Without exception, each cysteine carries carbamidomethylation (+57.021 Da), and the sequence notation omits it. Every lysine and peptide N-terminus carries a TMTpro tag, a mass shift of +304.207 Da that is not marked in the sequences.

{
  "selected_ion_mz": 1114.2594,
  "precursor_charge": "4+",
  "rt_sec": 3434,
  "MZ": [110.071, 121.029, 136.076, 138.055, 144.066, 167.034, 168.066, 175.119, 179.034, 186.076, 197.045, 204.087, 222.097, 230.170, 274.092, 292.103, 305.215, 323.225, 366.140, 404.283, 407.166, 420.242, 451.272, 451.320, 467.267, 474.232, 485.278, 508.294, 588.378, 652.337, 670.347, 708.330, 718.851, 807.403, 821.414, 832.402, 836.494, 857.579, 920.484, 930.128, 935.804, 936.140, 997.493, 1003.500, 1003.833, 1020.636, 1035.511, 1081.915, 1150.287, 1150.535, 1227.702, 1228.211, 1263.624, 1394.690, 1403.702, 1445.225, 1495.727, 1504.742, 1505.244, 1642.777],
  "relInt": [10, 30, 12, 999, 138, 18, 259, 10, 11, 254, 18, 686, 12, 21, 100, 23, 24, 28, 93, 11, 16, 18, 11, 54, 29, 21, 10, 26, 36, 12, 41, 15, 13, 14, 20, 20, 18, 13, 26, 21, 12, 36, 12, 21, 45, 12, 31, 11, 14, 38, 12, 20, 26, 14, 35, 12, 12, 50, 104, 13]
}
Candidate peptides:
- DQCIVDDITYNVNDTFHK with an N-glycan of about 1648 Da, composition not settled, taking the precursor as the M+1 isotope peak [90%]
Measured neutral mass: 4453.008 Da
Annotated peaks: Imm-H at 110.071 | Imm-Y at 136.076 | HexNAc fragment at 138.055 | HexNAc fragment at 144.066 | HexNAc-2H2O at 168.066 | HexNAc-H2O at 186.076 | HexNAc at 204.087 | tag ion at 305.215 | HexHexNAc at 366.140 | b1 at 420.242 | y1 at 451.320 | y2 at 588.378 | b3 at 708.330 | b4 at 821.414 | y4 at 836.494 | b5 at 920.484 | Y0^3+ at 935.804 | Y0^3+ 13C at 936.140 | Y1^3+ at 1003.500 | Y1^3+ 13C at 1003.833 | b6 at 1035.511 | b7 at 1150.535 | b8 at 1263.624 | Y1^2+ at 1504.742 | Y1^2+ 13C at 1505.244

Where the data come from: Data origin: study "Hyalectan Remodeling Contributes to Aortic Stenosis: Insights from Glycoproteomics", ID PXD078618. The specimen is from Homo sapiens. Glycoproteomic profiling of human aortic valve leaflets to study extracellular matrix and proteoglycan (hyalectan) remodeling in calcific aortic valve disease. Control valves from transplant donors were compared with noncalcified and calcified regions of diseased valves, multiplexed by TMTpro labelling with a pooled reference channel. Guanidine HCl extracts of valve leaflets; reduction, alkylation, trypsin/LysC digestion, C18 cleanup, TMTpro 16plex labelling, HILIC-Z glycopeptide enrichment into 16 fractions; nanoLC C18 on Orbitrap Ascend with HCD-alt-EThcD. Conditions of this sample: material: aortic valve leaflet; extract: guanidine HCl extract, glycopeptide enriched (HILIC-Z); multiplexed groups: control valve, noncalcified and calcified regions of diseased valve, pooled reference. The digesting enzyme was trypsin. Run on Orbitrap Ascend, fragmented with HCD.